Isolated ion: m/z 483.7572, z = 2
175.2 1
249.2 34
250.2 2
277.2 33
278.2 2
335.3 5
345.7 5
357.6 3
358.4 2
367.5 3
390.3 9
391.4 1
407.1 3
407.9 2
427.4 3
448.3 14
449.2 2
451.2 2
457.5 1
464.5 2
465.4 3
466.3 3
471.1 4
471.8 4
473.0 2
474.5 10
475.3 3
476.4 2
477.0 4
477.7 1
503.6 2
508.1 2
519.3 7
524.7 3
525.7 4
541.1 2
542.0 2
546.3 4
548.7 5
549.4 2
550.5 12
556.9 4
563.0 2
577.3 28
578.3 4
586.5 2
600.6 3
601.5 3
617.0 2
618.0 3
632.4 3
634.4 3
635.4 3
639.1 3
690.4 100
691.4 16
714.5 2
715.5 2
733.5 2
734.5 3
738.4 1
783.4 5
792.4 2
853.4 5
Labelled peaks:
m/z 175.2: y1
m/z 249.2: a2
m/z 277.2: b2
m/z 335.3: y2
m/z 345.7: y5²⁺
m/z 390.3: b3
m/z 391.4: b3 13C
m/z 448.3: y3
m/z 449.2: y3 13C
m/z 474.5: prec-H2O²⁺
m/z 519.3: b4
m/z 577.3: y4
m/z 578.3: y4 13C
m/z 632.4: b5
m/z 690.4: y5
m/z 691.4: y5 13C
m/z 792.4: b6
m/z 853.4: y6
Likeliest peptide: LYLEIC(cam)R - very high
Modified residues: carbamidomethylation on C6
Calculated mass: 965.5004 Da
Precursor error: -0.6 ppm
Intensity explained: 68%
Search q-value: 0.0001
Measured neutral mass: 965.500 Da

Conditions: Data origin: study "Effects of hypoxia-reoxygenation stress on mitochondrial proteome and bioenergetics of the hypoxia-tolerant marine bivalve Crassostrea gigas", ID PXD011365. Organism(s): Magallana gigas. Sample conditions: material: gill mitochondria; extract: phosphoprotein-enriched mitochondrial proteins. The sample was digested using trypsin. Fragment m/z values are accurate only to about 0.5.